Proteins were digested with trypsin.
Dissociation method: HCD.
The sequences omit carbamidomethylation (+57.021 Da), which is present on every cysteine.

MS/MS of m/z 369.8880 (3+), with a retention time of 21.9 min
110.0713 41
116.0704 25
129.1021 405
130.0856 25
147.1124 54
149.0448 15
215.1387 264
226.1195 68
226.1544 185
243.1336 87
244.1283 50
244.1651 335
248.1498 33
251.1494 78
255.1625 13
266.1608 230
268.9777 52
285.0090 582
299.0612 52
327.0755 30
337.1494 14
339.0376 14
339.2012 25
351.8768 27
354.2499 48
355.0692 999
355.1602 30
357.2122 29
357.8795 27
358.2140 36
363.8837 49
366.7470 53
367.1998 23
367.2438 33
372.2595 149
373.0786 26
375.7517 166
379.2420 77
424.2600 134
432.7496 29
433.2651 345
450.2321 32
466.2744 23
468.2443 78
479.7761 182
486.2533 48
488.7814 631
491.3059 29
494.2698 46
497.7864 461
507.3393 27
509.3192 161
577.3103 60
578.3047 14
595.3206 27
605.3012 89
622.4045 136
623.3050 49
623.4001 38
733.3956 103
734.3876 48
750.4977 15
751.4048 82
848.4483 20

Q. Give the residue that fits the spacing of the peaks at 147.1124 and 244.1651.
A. The spacing comes out at 97.0527. That corresponds to proline (P), residue mass 97.0528.

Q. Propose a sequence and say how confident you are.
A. LEDKLHKPK
Assignment confidence: 0.99

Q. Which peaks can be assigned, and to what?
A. y8-H2O++ at 488.7814 | y8++ at 497.7864 | y1-H2O at 129.1021 | y7++ at 433.2651 | y2 at 244.1651 | a2 at 215.1387 | HK internal at 266.1608 | y2-H2O at 226.1544 | y6++ at 375.7517 | y4 at 509.3192 | y3 at 372.2595 | y5 at 622.4045 | y7-H2O++ at 424.2600 | b2 at 243.1336 | LH internal at 251.1494 | b4-H2O at 468.2443 | KLH internal at 379.2420 | y1 at 147.1124 | DK internal at 244.1283 | precursor-H2O+++ at 363.8837 | y3-H2O at 354.2499 | b4 at 486.2533 | DKLH internal at 494.2698 | H immonium at 110.0713 | b7++ at 432.7496 | y4-H2O at 491.3059 | DKL internal at 357.2122 | KLHK internal at 507.3393 | y1-NH3 at 130.0856 | y6 at 750.4977 | y4++ at 255.1625

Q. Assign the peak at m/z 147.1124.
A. For m/z 147.1124, the assignment is y1: the last residue (K), charge 1+.

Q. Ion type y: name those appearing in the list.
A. y1, y2, y3, y4, y5, y6, y7 and y8.